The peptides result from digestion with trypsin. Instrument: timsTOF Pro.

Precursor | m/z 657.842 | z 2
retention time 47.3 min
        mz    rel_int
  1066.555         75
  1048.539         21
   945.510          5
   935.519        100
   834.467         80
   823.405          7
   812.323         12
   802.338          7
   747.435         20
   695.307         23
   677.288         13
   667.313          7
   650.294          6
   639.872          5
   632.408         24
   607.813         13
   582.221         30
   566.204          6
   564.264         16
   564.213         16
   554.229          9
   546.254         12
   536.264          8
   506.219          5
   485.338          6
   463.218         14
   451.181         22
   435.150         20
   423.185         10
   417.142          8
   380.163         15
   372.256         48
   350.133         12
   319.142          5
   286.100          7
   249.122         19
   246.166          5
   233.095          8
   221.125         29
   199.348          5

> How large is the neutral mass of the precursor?
It is 1313.669 Da, since (m/z − 1.00728) × 2 gives that value.

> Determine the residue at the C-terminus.
It is lysine (K).

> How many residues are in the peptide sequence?
Length: 11 residues.

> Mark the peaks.
y3 +KPK = 372.256, y4 +I = 485.338, y5 +F = 632.408, y6 +D = 747.435, y7 +S = 834.467, y8 +T = 935.519, y9 +M = 1066.555, b2 +TF = 249.122, b3 +M = 380.163, b9++ = 536.264, y9-H2O = 1048.539, b7-H2O = 812.323, a2 = 221.125, internal-MT = 233.095, internal-SDF = 350.133, internal-MTSD = 435.150, internal-TSDF = 451.181, internal-SDFI = 463.218

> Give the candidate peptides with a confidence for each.
1. TFMTSDFIKPK	99%